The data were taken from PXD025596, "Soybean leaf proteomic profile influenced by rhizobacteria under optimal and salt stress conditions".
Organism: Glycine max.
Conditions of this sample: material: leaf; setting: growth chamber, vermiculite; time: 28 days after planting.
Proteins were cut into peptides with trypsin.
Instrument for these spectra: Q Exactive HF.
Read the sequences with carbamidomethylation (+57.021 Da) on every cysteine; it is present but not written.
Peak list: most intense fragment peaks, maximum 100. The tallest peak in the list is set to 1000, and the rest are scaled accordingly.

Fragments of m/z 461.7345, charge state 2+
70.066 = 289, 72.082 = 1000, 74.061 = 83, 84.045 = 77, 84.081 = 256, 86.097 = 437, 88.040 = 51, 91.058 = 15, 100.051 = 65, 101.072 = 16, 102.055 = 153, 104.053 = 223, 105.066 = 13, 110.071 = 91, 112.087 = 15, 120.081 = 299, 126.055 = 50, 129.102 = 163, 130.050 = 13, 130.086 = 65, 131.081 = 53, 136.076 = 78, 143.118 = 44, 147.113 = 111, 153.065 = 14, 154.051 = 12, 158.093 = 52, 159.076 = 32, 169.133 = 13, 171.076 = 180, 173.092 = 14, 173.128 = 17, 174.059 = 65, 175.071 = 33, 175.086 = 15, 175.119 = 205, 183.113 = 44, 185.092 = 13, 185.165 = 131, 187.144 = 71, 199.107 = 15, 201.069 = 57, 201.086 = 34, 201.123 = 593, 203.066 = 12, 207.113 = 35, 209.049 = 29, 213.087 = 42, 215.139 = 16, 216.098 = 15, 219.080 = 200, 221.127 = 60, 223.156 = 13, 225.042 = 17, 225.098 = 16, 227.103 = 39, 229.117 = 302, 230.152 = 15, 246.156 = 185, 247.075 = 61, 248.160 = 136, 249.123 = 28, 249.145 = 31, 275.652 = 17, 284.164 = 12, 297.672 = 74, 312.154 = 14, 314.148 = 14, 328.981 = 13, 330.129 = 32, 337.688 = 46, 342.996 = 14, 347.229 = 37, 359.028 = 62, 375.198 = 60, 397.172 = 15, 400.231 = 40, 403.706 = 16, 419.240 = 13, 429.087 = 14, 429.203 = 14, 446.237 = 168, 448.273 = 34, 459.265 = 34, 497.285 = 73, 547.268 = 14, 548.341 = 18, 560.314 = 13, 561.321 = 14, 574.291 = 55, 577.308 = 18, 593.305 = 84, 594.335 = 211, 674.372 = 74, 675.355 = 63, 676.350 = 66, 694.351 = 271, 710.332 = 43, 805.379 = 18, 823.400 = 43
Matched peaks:
- y1+ +R, 175.119
- y2+ +A, 246.156
- y3+ +E, 375.198
- y4+ +A, 446.237
- y5+ +F, 593.305
- y6+ +T, 694.351
- y7+ +E, 823.400
- b2+ +VE, 229.117
- y1-NH3+, 158.093
- y7-H2O+, 805.379
- b3-H2O+, 312.154
- a2+, 201.123
- int. AE-CO, 173.092
- int. AE, 201.086
- int. TF-CO, 221.127
- int. TF, 249.123
- Imm-V, 72.082
- Imm-T, 74.061
- Imm-E-H2O, 84.045
- Imm-E, 102.055
- Imm-R-NH3, 112.087
- Imm-F, 120.081
Candidate sequences:
1) VETFAEAR (99%)
Molecular formula: C40H63N11O14
Calculated mass: 921.4556 Da
Mass error: -1.2 ppm
Bonds covered: 7 of 7
Observed mass: 921.454 Da